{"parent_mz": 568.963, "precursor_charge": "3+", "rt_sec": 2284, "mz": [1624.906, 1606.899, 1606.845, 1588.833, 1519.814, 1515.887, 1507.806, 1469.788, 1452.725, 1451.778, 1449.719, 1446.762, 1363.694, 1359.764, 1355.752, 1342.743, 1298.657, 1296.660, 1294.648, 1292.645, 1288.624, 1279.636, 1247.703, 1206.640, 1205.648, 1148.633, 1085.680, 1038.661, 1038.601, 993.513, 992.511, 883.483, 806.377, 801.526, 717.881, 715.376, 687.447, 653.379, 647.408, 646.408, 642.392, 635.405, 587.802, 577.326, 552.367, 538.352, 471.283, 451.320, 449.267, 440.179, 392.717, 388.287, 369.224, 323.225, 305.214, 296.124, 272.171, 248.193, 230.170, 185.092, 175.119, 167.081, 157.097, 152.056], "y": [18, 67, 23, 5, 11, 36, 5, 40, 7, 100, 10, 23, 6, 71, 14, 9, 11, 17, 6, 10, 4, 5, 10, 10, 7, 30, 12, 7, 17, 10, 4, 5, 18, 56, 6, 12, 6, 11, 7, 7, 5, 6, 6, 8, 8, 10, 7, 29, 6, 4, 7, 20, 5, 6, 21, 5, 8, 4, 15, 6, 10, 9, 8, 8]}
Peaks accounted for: 451.320 -> y1+, 801.526 -> y4+, 449.267 -> b2+, 577.326 -> b4+, 687.447 -> y3-NH3+, 806.377 -> b6-H3PO4+, 305.214 -> whole tag
What it could be:
1. (+304.21)-GSAGC(+57.02)S(+79.97)PPRK(+304.21) 0.90
Mods: a TMTpro tag on the N-terminus, carbamidomethylation on C5, phosphorylation on S6 and a TMTpro tag on K10
Molecular formula: C56[13C]14H120N17[15N]4O23PS
Theoretical neutral mass: 1703.8675 Da
Bond coverage: 4 of 9
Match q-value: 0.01
Protein: Polymerase (RNA) I polypeptide D (Polr1d, Q9D1M1)
Residues: 100-109
Measured neutral mass: 1703.867 Da
Order taken from the database: G1-S2, A3-G4, C5-S6, P7-R9

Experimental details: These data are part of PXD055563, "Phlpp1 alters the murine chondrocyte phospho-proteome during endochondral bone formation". The sample comes from Mus musculus. For digestion, trypsin was used. The data come from Orbitrap Fusion Lumos.